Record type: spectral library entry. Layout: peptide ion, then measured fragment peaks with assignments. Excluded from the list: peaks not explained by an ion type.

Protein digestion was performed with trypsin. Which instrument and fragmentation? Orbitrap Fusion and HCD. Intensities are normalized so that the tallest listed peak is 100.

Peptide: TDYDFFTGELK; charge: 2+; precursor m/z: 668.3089
120.081 50 immonium F
129.102 22 y(1)-H2O
130.086 8 y(1)-NH3
136.076 100 immonium Y
147.113 21 y(1)
189.087 33 a(2)
217.082 57 b(2)
235.107 9 DF-CO internal
251.102 17 DY-CO internal
260.196 20 y(2)
263.102 7 DF internal
279.097 19 DY internal
288.118 9 TGE internal
394.124 6 DYD internal
446.261 18 y(4)
495.172 6 b(4)
547.308 22 y(5)
694.375 33 y(6)
841.443 35 y(7)
956.469 38 y(8)
1119.535 38 y(9)
1234.561 6 y(10)
Estimated probability: 99%

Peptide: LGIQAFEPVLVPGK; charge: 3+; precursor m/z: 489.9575
129.102 28 y(1)-H2O
130.086 10 y(1)-NH3
143.117 8 a(2)
147.112 26 y(1)
171.112 6 b(2)
204.133 10 y(2)
283.176 8 y(3)-H2O
299.170 7 GIQ internal
301.186 100 y(3)
310.212 21 PVL internal
355.233 21 y(7)++
370.208 6 GIQA internal
400.255 12 y(4)
409.281 8 PVLV internal
483.291 10 b(5)
513.338 17 y(5)
612.405 10 y(6)
630.358 8 b(6)
709.460 14 y(7)
759.401 10 b(7)
Estimated probability: 99%

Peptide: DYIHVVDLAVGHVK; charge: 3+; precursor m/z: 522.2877
136.075 26 immonium Y
147.112 25 y(1)
157.133 28 LA-CO internal
185.128 14 LA internal
195.087 18 GH internal
209.139 9 HV-CO internal
237.134 19 HV internal
246.181 18 y(2)
251.102 64 a(2)
251.150 15 IH internal
270.168 18 y(5)++
279.097 14 b(2)
294.156 40 VGH internal
305.687 9 y(6)++
350.218 9 IHV internal
365.193 10 AVGH internal
365.229 9 y(3)-H2O
383.240 13 y(3)
393.224 16 VGHV internal
421.705 8 b(7)++
440.261 84 y(4)
451.229 21 HVVD internal
529.240 32 b(4)
539.329 100 y(5)
587.341 12 y(11)++
610.366 75 y(6)
628.308 39 b(5)
723.450 9 y(7)
727.377 19 b(6)
838.476 18 y(8)
842.402 100 b(7)
937.545 10 y(9)
955.485 42 b(8)
1026.522 19 b(9)
1036.612 10 y(10)
Estimated probability: 99%

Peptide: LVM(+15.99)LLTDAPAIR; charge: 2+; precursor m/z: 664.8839
175.119 29 y(1)
185.165 54 a(2)
213.159 35 b(2)
296.196 11 b(3)-CH4SO
360.195 100 b(3)
374.210 29 M(+15.99)LL internal
445.284 11 a(4)
456.292 29 y(4)
473.279 26 b(4)
527.329 91 y(5)
642.356 31 y(6)
743.403 92 y(7)
856.487 69 y(8)
969.570 50 y(9)
1052.602 19 y(10)-CH4SO
1116.604 17 y(10)
Estimated probability: 99%

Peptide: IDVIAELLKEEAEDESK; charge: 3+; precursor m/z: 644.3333
173.092 28 y(3)-H2O++
201.123 72 a(2)
229.118 100 b(2)
234.145 30 y(2)
314.171 21 IAE internal
328.186 40 b(3)
427.255 12 IAEL internal
678.295 16 y(6)
745.864 54 y(13)++
802.407 55 y(14)++
851.941 38 y(15)++
852.440 48 y(15)++ isotope
909.454 56 y(16)++
909.954 69 y(16)++ isotope
936.379 38 y(8)
1064.474 30 y(9)
1177.559 19 y(10)
1290.644 15 y(11)
Estimated probability: 99%